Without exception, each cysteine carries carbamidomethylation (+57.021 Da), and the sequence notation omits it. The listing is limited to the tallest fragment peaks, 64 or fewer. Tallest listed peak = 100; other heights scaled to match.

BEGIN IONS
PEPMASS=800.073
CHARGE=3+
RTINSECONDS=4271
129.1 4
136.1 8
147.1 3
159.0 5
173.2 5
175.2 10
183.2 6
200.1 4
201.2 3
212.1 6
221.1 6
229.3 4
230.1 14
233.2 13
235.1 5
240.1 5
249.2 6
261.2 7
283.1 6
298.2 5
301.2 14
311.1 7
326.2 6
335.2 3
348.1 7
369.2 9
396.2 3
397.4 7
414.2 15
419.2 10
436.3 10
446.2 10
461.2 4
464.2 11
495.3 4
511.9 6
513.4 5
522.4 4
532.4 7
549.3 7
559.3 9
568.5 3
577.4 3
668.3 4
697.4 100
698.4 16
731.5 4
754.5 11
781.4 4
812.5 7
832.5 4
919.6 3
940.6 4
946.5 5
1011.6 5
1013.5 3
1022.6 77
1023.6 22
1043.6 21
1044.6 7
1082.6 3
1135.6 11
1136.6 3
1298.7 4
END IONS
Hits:
  TVDGSHALMTVGSVPNTSGLGLER (fairly high)
Formula: C100H168N30O36S
Cleavages seen: 7 of 23
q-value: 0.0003
Protein match: NAD(P)H dehydrogenase (quinone) (MSMEG_1735, A0QT69)
Location: 265-288
Species: Mycolicibacterium smegmatis
Interpreted peaks: a2+ (173.2), y1+ (175.2), b2-H2O+ (183.2), b3-H2O+ (298.2), y10++ (522.4), b7+ (668.3), y7+ (731.5), b8+ (781.4), y8+ (832.5), y9+ (946.5), y10+ (1043.6), y10+ isotope (1044.6)

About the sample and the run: In terms of species, the sample is from Mycolicibacterium smegmatis. enzyme=trypsin. The mass spectrometer was Orbitrap Fusion. Fragments were measured at unit resolution, so match them within 0.5 m/z.